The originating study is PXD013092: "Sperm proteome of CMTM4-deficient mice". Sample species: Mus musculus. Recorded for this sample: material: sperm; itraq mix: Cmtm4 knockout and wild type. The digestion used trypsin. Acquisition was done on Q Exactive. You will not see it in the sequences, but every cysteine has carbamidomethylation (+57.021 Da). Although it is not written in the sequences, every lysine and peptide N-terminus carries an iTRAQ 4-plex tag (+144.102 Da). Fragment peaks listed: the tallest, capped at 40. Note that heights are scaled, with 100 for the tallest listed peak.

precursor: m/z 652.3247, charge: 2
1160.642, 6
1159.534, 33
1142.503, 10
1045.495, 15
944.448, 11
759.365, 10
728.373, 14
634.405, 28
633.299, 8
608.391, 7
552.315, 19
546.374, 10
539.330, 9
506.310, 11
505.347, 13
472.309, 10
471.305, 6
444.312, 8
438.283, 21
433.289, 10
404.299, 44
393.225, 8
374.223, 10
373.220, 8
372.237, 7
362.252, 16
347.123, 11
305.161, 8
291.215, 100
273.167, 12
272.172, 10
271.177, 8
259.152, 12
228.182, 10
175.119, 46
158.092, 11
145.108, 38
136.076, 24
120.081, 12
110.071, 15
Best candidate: NTSEGVSYFR [99%]
Calculated mass: 1302.6326 Da
Precursor error: +1.7 ppm
Intensity explained: 30%
Protein's organism: Mus musculus
Precursor neutral mass: 1302.635 Da
Order not shown by the fragments: S3-E4, V6-F9
Fragment matches: y1 +R 175.12; y6 728.37; y8 +SE 944.45; y9 +T 1045.50; b1 +N 259.15; b5 633.30; y1-NH3 158.09; y2-NH3 305.16; imm F 120.08; imm Y 136.08; intact tag 145.11